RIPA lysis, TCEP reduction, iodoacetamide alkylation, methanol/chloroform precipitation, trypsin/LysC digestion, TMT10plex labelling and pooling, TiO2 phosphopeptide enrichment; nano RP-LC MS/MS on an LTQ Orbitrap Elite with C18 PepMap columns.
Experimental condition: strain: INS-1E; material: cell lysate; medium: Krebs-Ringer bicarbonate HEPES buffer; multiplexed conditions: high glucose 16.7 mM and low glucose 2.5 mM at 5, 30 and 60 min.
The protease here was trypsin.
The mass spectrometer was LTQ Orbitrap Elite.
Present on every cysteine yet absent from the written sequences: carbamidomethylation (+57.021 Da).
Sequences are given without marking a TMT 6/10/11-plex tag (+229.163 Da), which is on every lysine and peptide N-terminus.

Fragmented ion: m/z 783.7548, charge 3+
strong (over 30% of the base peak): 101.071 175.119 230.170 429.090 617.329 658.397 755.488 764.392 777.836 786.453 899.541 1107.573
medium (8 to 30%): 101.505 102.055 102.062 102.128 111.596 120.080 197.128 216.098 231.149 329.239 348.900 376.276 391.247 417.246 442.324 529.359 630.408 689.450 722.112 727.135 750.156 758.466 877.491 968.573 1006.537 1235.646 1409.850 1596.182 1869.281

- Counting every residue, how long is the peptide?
  Residue count: 18.

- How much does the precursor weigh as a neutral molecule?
  It is 2348.243 Da, since (m/z − 1.00728) × 3 gives that value.

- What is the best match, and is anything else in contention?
  VLSEQLSQQTELFAEIER
Certainty: very high

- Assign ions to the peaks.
  - 101.07: imm Q
- 102.06: imm E
- 120.08: imm F
- 175.12: y(1)
- 216.10: internal-SQ
- 230.17: cleaved tag
- 329.24: b(1)
- 417.25: y(3)
- 442.32: b(2)
- 529.36: b(3)
- 617.33: y(5)
- 630.41: a(4)
- 658.40: b(4)
- 758.47: a(5)
- 764.39: y(6)
- 786.45: b(5)
- 877.49: y(7)
- 899.54: b(6)
- 968.57: b(7)-H2O
- 1006.54: y(8)
- 1107.57: y(9)
- 1235.65: y(10)

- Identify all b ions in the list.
  b1, b2, b3, b4, b5 and b6.

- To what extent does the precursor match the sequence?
  The error is 0.0 ppm relative to the theoretical m/z of 783.7548.

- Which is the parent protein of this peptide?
  Microtubule-actin cross-linking factor 1 (Macf1, D3ZHV2), residues 1311 to 1328.

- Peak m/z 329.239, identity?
  Identity of m/z 329.239: b(1) - the first residue (V), charge 1+.